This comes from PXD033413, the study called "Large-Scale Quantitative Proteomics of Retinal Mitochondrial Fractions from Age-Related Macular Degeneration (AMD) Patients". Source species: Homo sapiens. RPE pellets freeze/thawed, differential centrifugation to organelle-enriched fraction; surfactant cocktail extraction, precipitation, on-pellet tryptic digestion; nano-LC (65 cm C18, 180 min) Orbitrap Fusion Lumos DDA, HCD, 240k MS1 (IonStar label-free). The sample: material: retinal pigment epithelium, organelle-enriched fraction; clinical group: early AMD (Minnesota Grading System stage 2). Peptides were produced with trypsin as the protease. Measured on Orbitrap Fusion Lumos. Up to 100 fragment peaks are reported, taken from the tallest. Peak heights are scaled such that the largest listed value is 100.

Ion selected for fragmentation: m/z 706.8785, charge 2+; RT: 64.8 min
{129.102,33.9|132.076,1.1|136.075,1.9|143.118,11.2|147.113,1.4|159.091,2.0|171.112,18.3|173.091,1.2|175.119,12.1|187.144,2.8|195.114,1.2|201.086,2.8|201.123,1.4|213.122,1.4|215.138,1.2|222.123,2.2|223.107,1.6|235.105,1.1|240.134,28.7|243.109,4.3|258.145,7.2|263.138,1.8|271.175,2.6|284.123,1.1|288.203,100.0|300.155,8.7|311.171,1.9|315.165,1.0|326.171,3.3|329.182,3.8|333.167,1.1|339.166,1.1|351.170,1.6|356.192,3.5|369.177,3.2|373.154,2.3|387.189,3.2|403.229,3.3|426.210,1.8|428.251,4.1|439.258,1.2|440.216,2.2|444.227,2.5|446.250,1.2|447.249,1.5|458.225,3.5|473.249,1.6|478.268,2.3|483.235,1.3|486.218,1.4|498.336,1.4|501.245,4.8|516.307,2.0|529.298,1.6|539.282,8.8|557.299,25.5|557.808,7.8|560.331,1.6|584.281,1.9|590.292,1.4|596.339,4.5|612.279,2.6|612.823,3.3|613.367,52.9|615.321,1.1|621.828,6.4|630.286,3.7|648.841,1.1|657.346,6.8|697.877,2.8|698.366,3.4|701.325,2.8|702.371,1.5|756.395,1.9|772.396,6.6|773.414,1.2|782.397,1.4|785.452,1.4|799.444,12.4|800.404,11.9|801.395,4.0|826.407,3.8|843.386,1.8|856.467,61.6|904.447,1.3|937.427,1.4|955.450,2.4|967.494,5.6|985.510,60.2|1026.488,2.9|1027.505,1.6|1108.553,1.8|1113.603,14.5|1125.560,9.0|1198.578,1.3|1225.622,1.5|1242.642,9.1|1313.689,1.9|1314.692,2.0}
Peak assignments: 175.119 [y1 +R], 288.203 [y2 +I], 403.229 [y3 +D], 613.367 [y5 +PL], 799.444 [y6 +W], 856.467 [y7 +G], 985.510 [y8 +E], 1113.603 [y9 +K], 1242.642 [y10 +E], 621.828 [y10++], 1313.689 [y11 +A], 657.346 [y11++], 171.112 [b2 +VA], 300.155 [b3 +E], 428.251 [b4 +K], 557.299 [b5 +E], 1125.560 [b10], 271.175 [y2-NH3], 596.339 [y5-NH3], 967.494 [y8-H2O], 1225.622 [y10-NH3], 612.823 [y10-H2O++], 539.282 [b5-H2O], 440.216 [b8-H2O++], 143.118 [a2], 529.298 [a5], 697.877 [precursor-H2O++], 698.366 [precursor-NH3++], 173.091 [internal AE-CO], 201.086 [internal AE], 240.134 [internal EK-H2O], 258.145 [internal EK], 311.171 [internal AEK-H2O], 315.165 [internal KEG], 326.171 [internal PLD], 329.182 [internal AEK], 369.177 [internal EKE-H2O], 373.154 [internal EGW], 387.189 [internal EKE], 439.258 [internal PLDI], 458.225 [internal AEKE], 501.245 [internal KEGW], 159.091 [immonium W], 1314.692 [y11 isotope]
Proposed sequence: VAEKEGWPLDIR [0.99]
Mods: none | Intensity explained: 77% | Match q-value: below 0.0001 | Measured neutral mass: 1411.742 Da | Order not shown by the fragments: P8-L9